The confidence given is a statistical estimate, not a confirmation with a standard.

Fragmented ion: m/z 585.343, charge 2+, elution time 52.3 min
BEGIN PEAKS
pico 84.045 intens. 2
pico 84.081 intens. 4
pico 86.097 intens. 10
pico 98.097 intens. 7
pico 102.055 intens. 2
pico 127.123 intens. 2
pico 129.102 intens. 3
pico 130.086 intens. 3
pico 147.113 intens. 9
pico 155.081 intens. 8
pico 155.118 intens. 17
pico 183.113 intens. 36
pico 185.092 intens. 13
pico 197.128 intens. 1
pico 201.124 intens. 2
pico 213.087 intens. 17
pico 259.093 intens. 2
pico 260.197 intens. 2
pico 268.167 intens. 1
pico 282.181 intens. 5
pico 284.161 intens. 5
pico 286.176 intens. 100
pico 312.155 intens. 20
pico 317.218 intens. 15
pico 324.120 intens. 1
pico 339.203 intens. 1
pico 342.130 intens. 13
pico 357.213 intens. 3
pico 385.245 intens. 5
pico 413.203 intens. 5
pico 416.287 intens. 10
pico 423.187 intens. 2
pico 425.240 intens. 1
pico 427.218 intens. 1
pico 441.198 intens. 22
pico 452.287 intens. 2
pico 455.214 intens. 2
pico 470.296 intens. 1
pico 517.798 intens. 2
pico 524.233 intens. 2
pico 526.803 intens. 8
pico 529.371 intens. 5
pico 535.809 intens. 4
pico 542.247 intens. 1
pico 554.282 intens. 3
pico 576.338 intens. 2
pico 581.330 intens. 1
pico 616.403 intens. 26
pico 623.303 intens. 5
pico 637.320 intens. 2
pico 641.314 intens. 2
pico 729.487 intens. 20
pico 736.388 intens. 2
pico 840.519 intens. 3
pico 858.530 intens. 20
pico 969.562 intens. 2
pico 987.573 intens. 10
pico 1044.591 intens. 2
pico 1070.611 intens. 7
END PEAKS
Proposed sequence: (+26)-VGEEISIVGIK
Match confidence: 65%
Other candidates: something else, probability 35%
Observed mass: 1168.671 Da
Identified fragments: 183.113 b2, 616.403 y6, 441.198 b4, 729.487 y7, 312.155 b3, 858.530 y8, 155.118 a2, 317.218 y3, 416.287 y4, 987.573 y9, 86.097 immonium L/I, 147.113 y1, 98.097 a1, 284.161 a3, 529.371 y5, 413.203 a4, 623.303 b6-18, 84.081 immonium K-17, 554.282 b5, 129.102 y1-18, 130.086 y1-17, 840.519 y8-18, 357.213 int SIVG, 201.124 int IS, 259.093 int EE, 260.197 y2, 1044.591 y10, 969.562 y9-18, 641.314 b6, 423.187 b4-18, 736.388 b7-18, 102.055 immonium E, 84.045 immonium E-18, 576.338 precursor-18^2

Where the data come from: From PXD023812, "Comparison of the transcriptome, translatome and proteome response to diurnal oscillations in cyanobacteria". Sample: Synechocystis sp. PCC 6803 substr. GT-I. Conditions of this sample: strain: PCC 6803 substrain GT-I; material: cells; medium: BG-11; setting: turbidostat photobioreactor, artificial day-night light regime, 7% CO2. Digest: trypsin. Instrument = Q Exactive HF; fragmentation = HCD.